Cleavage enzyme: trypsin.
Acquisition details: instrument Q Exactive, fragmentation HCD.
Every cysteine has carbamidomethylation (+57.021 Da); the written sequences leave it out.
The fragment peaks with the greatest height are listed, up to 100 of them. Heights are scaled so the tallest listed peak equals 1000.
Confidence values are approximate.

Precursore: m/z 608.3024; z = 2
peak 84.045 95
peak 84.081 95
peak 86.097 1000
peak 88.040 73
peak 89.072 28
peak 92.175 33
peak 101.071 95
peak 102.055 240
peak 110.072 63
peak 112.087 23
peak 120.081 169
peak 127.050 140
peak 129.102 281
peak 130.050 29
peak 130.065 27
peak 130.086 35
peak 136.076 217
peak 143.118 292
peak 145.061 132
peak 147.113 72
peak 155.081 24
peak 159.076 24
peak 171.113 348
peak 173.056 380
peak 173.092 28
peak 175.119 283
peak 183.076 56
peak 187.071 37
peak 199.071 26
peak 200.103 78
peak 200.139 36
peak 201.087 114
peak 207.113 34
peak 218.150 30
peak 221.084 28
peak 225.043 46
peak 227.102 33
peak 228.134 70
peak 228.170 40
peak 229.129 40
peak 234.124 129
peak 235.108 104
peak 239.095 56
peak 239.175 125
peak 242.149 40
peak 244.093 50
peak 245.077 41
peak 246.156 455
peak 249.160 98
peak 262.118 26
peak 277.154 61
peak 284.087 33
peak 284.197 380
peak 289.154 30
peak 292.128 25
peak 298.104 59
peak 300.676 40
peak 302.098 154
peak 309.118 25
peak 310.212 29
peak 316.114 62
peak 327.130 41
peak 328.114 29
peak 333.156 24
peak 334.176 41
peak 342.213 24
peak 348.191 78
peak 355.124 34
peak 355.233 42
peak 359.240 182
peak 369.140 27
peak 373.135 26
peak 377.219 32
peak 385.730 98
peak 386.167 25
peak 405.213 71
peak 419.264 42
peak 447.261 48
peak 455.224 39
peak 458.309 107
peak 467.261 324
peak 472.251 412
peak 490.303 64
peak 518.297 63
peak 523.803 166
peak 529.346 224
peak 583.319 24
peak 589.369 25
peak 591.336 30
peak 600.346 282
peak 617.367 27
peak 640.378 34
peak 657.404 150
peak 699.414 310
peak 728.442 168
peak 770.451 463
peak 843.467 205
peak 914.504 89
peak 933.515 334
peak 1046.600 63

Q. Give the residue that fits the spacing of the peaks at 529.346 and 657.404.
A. Between the peaks lies a gap of 128.058, matching glutamine (Q), for which the residue mass is 128.059.

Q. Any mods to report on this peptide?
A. The answer is no.

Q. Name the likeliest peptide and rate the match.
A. GDEADAQAVLAR
How sure: 99%
Runners-up: none found

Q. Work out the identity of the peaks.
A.
84.05 immonium E-H2O
86.10 immonium L/I
88.04 immonium D
101.07 immonium Q
102.06 immonium E
112.09 immonium R-NH3
145.06 a2
173.06 b2
175.12 y1
229.13 y2-NH3
246.16 y2
284.09 b3-H2O
298.10 internal DEA-H2O
302.10 b3
316.11 internal DEA
342.21 y3-NH3
355.12 b4-H2O
355.23 internal AVLA
359.24 y3
373.14 b4
386.17 internal ADAQ
458.31 y4
529.35 y5
640.38 y6-NH3
657.40 y6
728.44 y7
843.47 y8
914.50 y9
Probably mixed in: GLLYAVKPEAR [z=2] - b2 171.11, b3 284.20, b4 447.26, y4 472.25, b5 518.30, y5 600.35, b6 617.37, y6 699.41, y7 770.45, y8 933.52, y9 1046.60